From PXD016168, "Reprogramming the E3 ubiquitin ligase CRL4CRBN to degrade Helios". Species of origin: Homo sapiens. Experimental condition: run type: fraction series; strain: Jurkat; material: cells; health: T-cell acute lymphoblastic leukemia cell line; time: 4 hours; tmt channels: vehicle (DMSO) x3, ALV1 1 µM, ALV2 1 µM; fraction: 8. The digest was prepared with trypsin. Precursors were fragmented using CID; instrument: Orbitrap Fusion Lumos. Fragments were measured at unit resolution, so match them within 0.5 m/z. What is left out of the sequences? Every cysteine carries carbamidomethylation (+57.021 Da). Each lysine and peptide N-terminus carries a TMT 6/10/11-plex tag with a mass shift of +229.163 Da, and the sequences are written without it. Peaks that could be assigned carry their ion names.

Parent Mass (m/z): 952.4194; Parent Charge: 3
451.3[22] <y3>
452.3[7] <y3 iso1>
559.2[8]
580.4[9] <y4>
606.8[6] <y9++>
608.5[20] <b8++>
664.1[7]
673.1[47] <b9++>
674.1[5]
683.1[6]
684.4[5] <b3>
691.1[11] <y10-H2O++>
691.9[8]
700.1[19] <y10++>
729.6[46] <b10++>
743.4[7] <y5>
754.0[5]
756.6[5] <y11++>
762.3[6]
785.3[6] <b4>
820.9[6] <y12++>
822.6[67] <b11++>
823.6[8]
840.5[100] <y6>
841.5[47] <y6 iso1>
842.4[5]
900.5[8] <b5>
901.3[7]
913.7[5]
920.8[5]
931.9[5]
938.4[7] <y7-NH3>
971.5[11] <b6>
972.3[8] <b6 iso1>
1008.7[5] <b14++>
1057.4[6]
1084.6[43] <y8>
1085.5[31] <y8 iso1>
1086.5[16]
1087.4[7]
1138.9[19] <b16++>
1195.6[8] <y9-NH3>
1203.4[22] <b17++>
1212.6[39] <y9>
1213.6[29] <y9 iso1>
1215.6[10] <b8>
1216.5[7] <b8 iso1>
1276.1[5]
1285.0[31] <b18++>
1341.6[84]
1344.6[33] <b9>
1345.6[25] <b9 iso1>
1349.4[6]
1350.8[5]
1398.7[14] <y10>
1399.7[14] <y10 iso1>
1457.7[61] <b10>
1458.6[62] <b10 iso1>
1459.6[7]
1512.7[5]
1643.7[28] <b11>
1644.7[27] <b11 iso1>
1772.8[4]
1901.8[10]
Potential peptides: {"MCYTDADEELWQEDPYEYIR": 0.99}
Monoisotopic mass: 2854.2305 Da
Error: +2.1 ppm
Bonds covered: 14 of 19
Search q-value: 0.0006
Neutral mass: 2854.236 Da
Termini: one end was not made by the enzyme
Stretches of unproven order: M1-Y3, D7-E8, E13-D14, I19-R20